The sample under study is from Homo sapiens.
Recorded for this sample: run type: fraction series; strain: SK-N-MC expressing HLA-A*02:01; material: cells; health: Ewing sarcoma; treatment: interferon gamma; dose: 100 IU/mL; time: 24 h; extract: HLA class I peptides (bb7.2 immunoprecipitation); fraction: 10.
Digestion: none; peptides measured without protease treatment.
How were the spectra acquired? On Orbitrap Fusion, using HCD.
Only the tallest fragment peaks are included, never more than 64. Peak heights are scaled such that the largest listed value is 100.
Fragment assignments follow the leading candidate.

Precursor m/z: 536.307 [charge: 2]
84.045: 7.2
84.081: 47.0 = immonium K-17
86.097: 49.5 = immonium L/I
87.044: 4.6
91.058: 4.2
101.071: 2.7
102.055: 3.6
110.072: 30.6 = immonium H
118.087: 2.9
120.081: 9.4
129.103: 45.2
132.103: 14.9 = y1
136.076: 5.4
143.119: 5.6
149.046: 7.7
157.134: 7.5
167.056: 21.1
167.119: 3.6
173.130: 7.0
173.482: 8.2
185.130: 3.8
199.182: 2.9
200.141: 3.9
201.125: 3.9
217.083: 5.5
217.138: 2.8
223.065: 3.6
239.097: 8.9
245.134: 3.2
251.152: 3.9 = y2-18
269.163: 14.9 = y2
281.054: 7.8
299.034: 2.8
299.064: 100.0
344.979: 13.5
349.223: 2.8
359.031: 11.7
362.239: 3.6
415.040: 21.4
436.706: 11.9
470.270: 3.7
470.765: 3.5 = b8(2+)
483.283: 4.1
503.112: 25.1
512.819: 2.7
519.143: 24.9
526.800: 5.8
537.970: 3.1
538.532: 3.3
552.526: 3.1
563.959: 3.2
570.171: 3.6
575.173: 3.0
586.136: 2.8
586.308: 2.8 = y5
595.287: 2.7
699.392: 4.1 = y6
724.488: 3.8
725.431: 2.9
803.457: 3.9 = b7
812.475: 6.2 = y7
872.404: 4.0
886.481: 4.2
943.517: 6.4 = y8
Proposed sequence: KMLIMSVHL [99%]
Modifications: none; Calculated monoisotopic mass: 1070.5980 Da; Intensity explained: 29%; Cleavages seen: 6 of 8; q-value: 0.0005; From protein: ATP-dependent RNA helicase DHX8 (DHX8, Q14562); Position in protein: 991-999; Protein's organism: Homo sapiens; Order taken from the database: M5-V7